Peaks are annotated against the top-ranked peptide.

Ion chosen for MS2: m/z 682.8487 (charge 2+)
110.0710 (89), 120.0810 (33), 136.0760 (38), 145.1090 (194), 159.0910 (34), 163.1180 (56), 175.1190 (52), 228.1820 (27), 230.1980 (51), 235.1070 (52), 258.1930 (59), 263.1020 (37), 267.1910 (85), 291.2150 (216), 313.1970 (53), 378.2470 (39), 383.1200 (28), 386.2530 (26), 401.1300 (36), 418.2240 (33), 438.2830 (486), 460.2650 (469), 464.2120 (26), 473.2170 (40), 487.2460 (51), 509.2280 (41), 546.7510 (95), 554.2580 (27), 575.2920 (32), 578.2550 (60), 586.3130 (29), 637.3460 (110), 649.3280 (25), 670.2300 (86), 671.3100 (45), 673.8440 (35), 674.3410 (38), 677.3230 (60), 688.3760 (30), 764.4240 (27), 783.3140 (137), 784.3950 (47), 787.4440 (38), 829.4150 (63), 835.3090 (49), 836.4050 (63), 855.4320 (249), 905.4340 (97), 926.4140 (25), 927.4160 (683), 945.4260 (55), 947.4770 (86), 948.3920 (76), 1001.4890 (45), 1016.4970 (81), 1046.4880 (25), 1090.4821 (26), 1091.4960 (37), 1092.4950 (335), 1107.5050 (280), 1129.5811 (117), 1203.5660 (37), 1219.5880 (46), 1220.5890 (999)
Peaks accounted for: 927.4160 [b6], 438.2830 [y2], 1107.5050 [y7], 291.2150 [y1], 145.1090 [whole tag], 947.4770 [y6], 677.3230 [b4], 578.2550 [b3], 258.1930 [b1], 230.1980 [a1], 787.4440 [y5], 674.3410 [precursor-NH3++], 673.8440 [precursor-H2O++], 418.2240 [b2], 120.0810 [immonium F], 575.2920 [y3], 688.3760 [y4], 554.2580 [y7++], 1090.4821 [y7-NH3], 649.3280 [a4]
Proposed sequence: (+144.10)-LC(+57.02)C(+57.02)VLDFK(+144.10) and a sodium ion in place of a proton (+21.982 Da), position not fixed by the fragments (prob. 90%)
From protein: Beta-defensin 22 (Defb22, Q8BVC1)
Residues: 57-64
Protein's organism: Mus musculus

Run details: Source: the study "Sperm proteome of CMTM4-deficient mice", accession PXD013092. Species: Mus musculus. Recorded for this sample: material: sperm; itraq mix: Cmtm4 knockout and wild type. Peptides were produced with trypsin as the protease. Acquisition instrument: Q Exactive.